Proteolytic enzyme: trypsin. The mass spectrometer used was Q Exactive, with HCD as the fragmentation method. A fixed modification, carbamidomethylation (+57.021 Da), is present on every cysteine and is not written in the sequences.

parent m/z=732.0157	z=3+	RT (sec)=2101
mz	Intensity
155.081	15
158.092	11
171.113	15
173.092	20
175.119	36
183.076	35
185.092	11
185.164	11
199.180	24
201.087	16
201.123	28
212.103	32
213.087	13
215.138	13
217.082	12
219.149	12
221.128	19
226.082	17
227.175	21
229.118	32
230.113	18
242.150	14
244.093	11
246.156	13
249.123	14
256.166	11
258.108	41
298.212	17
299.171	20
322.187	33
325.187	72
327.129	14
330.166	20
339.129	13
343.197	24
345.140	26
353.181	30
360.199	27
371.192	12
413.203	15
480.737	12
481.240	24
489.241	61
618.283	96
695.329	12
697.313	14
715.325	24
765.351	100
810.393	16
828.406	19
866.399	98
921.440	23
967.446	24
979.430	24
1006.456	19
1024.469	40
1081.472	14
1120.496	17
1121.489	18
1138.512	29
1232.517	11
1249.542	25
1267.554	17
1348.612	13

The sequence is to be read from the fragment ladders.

Converting the precursor at m/z 732.0157 (3+) to neutral mass gives 2193.025 Da.

y series | from C-terminus | start H2O + H+ (19.018):
y1 175.119: +156.101 = R
y2 246.156: +71.037 = A
y3 360.199: +114.043 = N
y4 489.241: +129.042 = E
y5 618.283: +129.042 = E
y6 765.351: +147.068 = F
y7 866.399: +101.048 = T
y8 967.446: +101.047 = T
y9 1024.469: +57.023 = G
y10 1138.512: +114.043 = N
y11 1267.554: +129.042 = E
Beyond the last y ion, up to the whole peptide (MH+): 926.48 = a gap, left open

The b ladder begins at 1.007 (a proton) and is read from the N-terminus:
b2 201.087: +200.080 = a gap, perhaps A + E
b3 258.108: +57.021 = G
b4 371.192: +113.084 = L/I
b? 715.325: +344.133 = a gap, left open
b? 828.406: +113.081 = L/I

Across the two ladders, b 828.406 to the complement of y 1267.554: 99.08 = V

Sequence with mass gaps: [gap 200.080]GL[gap 344.133]LVENGTTFEENAR. L stands for leucine or isoleucine, which have the same mass.

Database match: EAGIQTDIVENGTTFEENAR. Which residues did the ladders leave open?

- EA: calculated 200.080, observed 200.080
- QTD: calculated 344.133, observed 344.133
The whole peptide comes to 2193.019 Da, against 2193.025 measured.

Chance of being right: 0.99
Annotation: 765.351 -> y6; 866.399 -> y7; 618.283 -> y5; 489.241 -> y4; 258.108 -> b3; 1024.469 -> y9; 175.119 -> y1; 183.076 -> b2-H2O; 229.118 -> internal DI; 353.181 -> b4-H2O; 1138.512 -> y10; 201.123 -> internal DI-CO; 360.199 -> y3; 345.140 -> internal QTD; 1249.542 -> y11-H2O; 967.446 -> y8; 343.197 -> a4; 481.240 -> b5-H2O; 715.325 -> b7; 330.166 -> internal TDI; 299.171 -> internal GIQ; 173.092 -> a2; 221.128 -> internal TF-CO; 1006.456 -> y9-H2O; 828.406 -> b8; 1121.489 -> y10-NH3; 230.113 -> a3; 1267.554 -> y11; 1120.496 -> y10-H2O; 226.082 -> internal EN-H2O; 201.087 -> b2; 810.393 -> b8-H2O; 171.113 -> internal GI; 249.123 -> internal TF; 242.150 -> internal IQ; 697.313 -> b7-H2O; 327.129 -> internal QTD-H2O; 1348.612 -> y12-H2O; 246.156 -> y2; 371.192 -> b4; 217.082 -> internal TD; 244.093 -> internal EN; 158.092 -> y1-NH3